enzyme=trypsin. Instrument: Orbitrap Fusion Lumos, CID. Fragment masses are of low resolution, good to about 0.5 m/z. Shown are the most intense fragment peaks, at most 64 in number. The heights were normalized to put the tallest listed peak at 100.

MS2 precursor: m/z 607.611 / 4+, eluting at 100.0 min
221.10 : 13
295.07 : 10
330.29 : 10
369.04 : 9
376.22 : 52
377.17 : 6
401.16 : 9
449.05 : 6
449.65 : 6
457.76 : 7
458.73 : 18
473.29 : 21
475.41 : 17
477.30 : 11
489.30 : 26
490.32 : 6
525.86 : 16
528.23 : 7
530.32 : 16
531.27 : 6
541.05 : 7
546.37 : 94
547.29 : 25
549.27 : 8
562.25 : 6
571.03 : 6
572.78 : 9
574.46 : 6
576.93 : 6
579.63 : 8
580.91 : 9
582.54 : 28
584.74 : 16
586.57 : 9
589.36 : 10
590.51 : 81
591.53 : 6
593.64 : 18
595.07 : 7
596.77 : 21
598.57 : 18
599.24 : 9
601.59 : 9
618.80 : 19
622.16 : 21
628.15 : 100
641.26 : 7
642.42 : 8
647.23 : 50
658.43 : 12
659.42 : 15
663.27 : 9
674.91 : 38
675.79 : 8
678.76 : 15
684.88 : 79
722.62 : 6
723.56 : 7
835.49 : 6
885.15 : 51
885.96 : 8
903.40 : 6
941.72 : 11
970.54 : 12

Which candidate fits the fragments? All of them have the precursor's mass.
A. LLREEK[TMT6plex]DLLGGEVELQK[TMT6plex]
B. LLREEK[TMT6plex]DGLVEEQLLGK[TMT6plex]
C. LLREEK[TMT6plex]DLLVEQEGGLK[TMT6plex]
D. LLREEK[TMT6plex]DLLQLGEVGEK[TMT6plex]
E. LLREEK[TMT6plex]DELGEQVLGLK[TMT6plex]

(E)
Match counts for b and y ions: 7 for A, 15 for B, 11 for C, 9 for D and 18 for E.

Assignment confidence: 99%
Fragment annotation: 376.22 y_1; 489.30 y_2; 546.37 y_3; 659.42 y_4; 330.29 y_4 2+; 593.64 y_9 2+; 641.26 b_5; 835.49 b_12 2+; 885.15 b_13 2+; 590.51 b_13 3+; 941.72 b_14 2+; 628.15 b_14 3+; 647.23 b_15 3+; 684.88 b_16 3+; 642.42 y_4-NH3; 622.16 b_8 2+ or b_14-H2O 3+; 970.54 b_15 2+ or a_6; 377.17 y_1 iso1; 490.32 y_2 iso1; 547.29 y_3 iso1